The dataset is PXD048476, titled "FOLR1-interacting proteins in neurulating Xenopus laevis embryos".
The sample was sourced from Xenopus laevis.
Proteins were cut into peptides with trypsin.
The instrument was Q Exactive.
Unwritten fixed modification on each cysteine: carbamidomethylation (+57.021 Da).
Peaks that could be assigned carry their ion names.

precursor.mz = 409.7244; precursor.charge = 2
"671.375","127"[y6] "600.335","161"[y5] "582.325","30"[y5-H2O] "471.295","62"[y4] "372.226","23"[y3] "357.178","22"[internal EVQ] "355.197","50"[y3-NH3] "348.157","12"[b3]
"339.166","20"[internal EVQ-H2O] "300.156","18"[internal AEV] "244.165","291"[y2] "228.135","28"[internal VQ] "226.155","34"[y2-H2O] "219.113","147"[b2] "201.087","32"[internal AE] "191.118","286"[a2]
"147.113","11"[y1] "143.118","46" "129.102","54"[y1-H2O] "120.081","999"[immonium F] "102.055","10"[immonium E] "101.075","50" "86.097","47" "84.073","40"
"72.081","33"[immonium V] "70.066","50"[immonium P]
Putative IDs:
#1 FAEVQPK - almost certain
Mods: none
Elemental formula: C38H59N9O11
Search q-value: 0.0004
Stretches of unproven order: none